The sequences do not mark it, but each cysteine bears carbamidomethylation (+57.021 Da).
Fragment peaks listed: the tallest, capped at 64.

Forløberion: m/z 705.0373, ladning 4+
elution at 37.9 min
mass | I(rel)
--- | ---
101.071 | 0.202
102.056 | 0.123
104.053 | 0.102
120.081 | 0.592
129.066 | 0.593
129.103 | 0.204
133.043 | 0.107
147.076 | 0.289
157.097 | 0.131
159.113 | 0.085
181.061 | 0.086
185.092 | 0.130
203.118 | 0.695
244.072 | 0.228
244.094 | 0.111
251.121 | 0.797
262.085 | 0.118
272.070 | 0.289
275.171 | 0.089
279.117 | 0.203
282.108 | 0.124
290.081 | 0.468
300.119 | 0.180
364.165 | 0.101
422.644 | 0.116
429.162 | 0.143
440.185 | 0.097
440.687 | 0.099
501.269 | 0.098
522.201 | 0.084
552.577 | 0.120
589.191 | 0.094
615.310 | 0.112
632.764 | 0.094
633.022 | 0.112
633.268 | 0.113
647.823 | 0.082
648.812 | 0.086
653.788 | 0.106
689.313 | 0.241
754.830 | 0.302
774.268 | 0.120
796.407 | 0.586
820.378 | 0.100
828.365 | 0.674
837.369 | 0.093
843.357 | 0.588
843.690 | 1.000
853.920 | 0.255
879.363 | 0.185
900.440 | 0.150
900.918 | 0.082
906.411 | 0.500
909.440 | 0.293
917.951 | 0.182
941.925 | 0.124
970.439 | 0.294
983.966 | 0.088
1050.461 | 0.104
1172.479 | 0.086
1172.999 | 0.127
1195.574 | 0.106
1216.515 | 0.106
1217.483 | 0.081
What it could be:
- ECPSDECGAGVFMASHFDRHYCGK, 0.99
Elemental formula: C117H169N35O39S4
Precursor error: +0.0 ppm
Bonds covered: 13 of 23
Protein's organism: Homo sapiens
Matched peaks: 364.17 = y3, 820.38 = y6, 653.79 = y10++, 689.31 = y11++, 754.83 = y12++, 828.37 = y13++, 552.58 = y13+++, 906.41 = y15++, 941.93 = y16++, 970.44 = y17++, 1050.46 = y18++, 1172.48 = y20++, 843.36 = y22+++, 290.08 = b2, 589.19 = b5, 129.10 = y1-H2O, 272.07 = b2-H2O, 102.06 = a1, 262.09 = a2, 282.11 = internal PSD-H2O, 300.12 = internal PSD, 429.16 = internal PSDE, 104.05 = imm(M), 120.08 = imm(F), 133.04 = imm(C(cam)), 843.69 = y22+++ M+1

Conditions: The sample originates from Homo sapiens. Experimental condition: strain: HEK293T; medium: DMEM with 10% fetal calf serum and 2 mM glutamine; method: Q Exactive, HCD, label-free. Protease for the digest: trypsin. Acquired with HCD fragmentation.